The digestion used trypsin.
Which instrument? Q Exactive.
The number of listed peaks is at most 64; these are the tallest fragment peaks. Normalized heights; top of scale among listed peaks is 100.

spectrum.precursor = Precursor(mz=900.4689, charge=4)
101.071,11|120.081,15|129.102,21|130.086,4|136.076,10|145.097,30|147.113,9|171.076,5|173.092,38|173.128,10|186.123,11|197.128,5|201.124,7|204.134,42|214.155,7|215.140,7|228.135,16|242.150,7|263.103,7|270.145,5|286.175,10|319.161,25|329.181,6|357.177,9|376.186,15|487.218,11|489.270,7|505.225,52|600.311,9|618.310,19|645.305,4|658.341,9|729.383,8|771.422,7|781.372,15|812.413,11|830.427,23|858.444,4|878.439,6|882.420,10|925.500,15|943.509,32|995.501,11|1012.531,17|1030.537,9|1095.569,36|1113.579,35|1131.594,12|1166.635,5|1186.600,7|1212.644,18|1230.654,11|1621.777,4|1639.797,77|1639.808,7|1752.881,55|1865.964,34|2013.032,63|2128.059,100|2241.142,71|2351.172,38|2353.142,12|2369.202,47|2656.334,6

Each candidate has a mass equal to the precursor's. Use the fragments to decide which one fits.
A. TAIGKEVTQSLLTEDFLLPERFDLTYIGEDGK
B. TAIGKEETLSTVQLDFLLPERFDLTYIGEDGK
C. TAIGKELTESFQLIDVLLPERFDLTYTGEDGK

Choose B, TAIGKEETLSTVQLDFLLPERFDLTYIGEDGK. Ion matches (b and y): 15 for A, 24 for B and 9 for C.

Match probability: 99%
Fragment matches: 101.071 (immonium Q), 120.081 (immonium F), 129.102 (y1-H2O+), 130.086 (y1-NH3+), 136.076 (immonium Y), 145.097 (a2+), 147.113 (y1+), 173.092 (b2+), 173.128 (internal LS-CO), 186.123 (y2-H2O+), 197.128 (internal TL-H2O), 201.124 (internal LS), 204.134 (y2+), 214.155 (internal QL-CO), 215.140 (internal TL), 228.135 (internal VQ), 242.150 (internal QL), 263.103 (internal DF), 286.175 (b3+), 319.161 (y3+), 329.181 (internal TVQ), 357.177 (internal QLD), 376.186 (internal LDF), 487.218 (y5-H2O+), 489.270 (internal LDFL), 505.225 (y5+), 618.310 (y6+), 729.383 (b7+), 781.372 (y7+), 812.413 (b8-H2O+), 830.427 (b8+), 858.444 (b16-H2O++), 882.420 (y8+), 925.500 (b9-H2O+), 943.509 (b9+), 995.501 (y9+), 1012.531 (b10-H2O+), 1030.537 (b10+), 1113.579 (b11-H2O+), 1131.594 (b11+), 1212.644 (b12-H2O+), 1230.654 (b12+), 1621.777 (y14-H2O+), 1639.797 (y14+), 1752.881 (y15+), 1865.964 (y16+), 2013.032 (y17+), 2128.059 (y18+), 2241.142 (y19+), 2351.172 (y20-H2O+), 2369.202 (y20+), 2656.334 (y23+)